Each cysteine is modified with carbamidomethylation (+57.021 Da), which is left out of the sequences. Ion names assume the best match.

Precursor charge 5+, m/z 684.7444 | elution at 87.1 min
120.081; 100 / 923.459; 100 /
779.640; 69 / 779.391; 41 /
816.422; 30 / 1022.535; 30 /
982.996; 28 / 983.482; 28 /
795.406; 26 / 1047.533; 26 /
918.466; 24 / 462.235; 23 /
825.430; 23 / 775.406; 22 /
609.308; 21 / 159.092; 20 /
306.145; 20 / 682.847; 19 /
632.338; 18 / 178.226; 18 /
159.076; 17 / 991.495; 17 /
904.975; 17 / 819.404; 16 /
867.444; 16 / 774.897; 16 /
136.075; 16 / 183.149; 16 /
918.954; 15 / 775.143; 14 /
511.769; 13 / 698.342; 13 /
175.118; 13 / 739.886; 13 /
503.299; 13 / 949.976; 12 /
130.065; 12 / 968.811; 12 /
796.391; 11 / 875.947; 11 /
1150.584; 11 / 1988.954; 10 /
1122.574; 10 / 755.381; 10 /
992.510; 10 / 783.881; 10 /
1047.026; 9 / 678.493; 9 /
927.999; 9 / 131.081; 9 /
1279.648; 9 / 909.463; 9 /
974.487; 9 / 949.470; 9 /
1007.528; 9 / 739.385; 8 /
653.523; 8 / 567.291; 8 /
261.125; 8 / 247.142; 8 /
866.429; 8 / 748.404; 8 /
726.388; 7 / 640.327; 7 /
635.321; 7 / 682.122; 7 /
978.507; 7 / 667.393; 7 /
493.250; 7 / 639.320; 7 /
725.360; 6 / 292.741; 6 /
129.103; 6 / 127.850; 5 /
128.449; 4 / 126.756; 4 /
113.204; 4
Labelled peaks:
* 175.12 = y1
* 503.30 = y4
* 632.34 = y5
* 795.41 = y6
* 866.43 = y7
* 923.46 = y8
* 462.24 = y8++
* 1022.54 = y9
* 511.77 = y9++
* 1150.58 = y10
* 1279.65 = y11
* 640.33 = y11++
* 783.88 = y13++
* 819.40 = y14++
* 875.95 = y15++
* 949.47 = y16++
* 968.81 = y26+++
* 159.08 = b2
* 306.15 = b3
* 567.29 = y10-NH3++
* 867.44 = y15-NH3++
* 918.47 = b18-H2O++
* 131.08 = a2
* 120.08 = immonium F
* 136.08 = immonium Y
* 159.09 = immonium W
* 949.98 = y16++ M+1
Match: TGFPLSGAHFTPTHAFLATWEQVGAYEEAKR
Assignment confidence: 0.99
Modified residues: none
Precursor mass error: +3.5 ppm
Intensity explained: 45%
Bond coverage: 16 of 30
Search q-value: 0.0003
Order not fixed by the main ion series: T1-G2, P4-L5, S6-A15, T19-W20, E28-K30

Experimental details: The digesting enzyme was trypsin. Acquisition: HCD on Orbitrap Fusion Lumos.